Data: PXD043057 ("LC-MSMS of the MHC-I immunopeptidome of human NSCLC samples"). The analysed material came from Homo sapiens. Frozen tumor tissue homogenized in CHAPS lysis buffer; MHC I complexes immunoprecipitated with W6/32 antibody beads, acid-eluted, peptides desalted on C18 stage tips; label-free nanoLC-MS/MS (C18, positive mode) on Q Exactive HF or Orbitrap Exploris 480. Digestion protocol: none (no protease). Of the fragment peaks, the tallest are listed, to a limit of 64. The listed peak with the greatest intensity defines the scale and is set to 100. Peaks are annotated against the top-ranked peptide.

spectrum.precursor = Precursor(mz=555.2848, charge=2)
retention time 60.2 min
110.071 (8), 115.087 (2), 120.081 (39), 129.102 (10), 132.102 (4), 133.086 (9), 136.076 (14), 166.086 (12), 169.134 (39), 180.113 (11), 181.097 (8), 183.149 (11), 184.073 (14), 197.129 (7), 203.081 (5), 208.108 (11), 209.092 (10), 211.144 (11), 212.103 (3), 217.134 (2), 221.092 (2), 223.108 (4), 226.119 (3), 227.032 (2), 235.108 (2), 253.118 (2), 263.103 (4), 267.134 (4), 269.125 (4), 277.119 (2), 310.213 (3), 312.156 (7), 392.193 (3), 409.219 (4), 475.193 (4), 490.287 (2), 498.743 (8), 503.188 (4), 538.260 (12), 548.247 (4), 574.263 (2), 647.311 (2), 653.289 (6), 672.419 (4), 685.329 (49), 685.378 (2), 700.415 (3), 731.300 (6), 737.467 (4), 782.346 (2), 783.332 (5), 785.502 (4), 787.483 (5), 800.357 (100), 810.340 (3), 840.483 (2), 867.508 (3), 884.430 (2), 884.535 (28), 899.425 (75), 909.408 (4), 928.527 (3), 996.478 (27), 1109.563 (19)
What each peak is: 166.086 = y1, 253.118 = y2, 409.219 = y3, 538.260 = y4, 685.329 = y5, 800.357 = y6, 899.425 = y7, 996.478 = y8, 498.743 = y8^2, 211.144 = b2, 310.213 = b3, 235.108 = y2-H2O, 392.193 = y3-NH3, 782.346 = y6-H2O, 783.332 = y6-NH3, 183.149 = a2, 1109.563 = parent, 169.134 = int PV-CO, 197.129 = int PV, 263.103 = int DF, 277.119 = int FE, 312.156 = int PVD, 548.247 = int DFER, 120.081 = imm. F
Peptide candidates:
* LPVDFERSF, probability 99%
Theoretical neutral mass: 1108.5553 Da; Error: -0.2 ppm; Bond coverage: 8 of 8; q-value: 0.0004; From protein: Centrosome-associated protein ALMS1 (ALMS1, Q8TCU4); Protein positions: 2798-2806; Protein's organism: Homo sapiens; Neutral mass: 1108.555 Da; Order taken from the database: none